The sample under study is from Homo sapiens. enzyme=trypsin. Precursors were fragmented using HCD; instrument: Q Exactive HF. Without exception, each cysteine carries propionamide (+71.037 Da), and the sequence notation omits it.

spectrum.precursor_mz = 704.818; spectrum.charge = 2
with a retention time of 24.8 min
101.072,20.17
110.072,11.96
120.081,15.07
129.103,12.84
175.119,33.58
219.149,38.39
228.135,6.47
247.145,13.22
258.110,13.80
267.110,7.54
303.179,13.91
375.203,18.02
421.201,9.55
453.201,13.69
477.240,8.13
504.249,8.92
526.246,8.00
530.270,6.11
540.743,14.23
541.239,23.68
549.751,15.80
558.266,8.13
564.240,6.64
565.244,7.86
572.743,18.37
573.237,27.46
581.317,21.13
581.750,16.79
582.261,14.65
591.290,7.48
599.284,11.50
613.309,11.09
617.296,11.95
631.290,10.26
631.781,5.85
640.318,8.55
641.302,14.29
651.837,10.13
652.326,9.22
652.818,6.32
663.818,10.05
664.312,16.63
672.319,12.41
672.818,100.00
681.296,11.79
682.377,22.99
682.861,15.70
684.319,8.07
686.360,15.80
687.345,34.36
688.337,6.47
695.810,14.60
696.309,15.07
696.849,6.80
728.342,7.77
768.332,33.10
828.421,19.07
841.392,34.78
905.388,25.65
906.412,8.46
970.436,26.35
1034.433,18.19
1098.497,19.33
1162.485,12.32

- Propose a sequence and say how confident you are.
  FVQEHSSSQGM(ox)R (99%)

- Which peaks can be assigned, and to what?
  {"672.818": "parent-CH4SO²⁺", "219.149": "a2", "841.392": "y8-CH4SO", "175.119": "y1", "768.332": "y7", "573.237": "y10-NH3²⁺", "970.436": "y9-CH4SO", "905.388": "y8", "101.072": "imm. Q", "1098.497": "y10-CH4SO", "572.743": "y10-H2O²⁺", "1034.433": "y9", "375.203": "b3", "581.750": "y10²⁺", "549.751": "y10-CH4SO²⁺", "120.081": "imm. F", "696.309": "parent-NH3²⁺", "695.810": "parent-H2O²⁺", "641.302": "b5", "453.201": "y8²⁺", "247.145": "b2", "1162.485": "y10", "110.072": "imm. H", "681.296": "y6", "599.284": "y11-CH4SO²⁺", "613.309": "a5", "631.290": "y11²⁺", "421.201": "y8-CH4SO²⁺", "504.249": "b4", "728.342": "b6", "530.270": "y5-CH4SO"}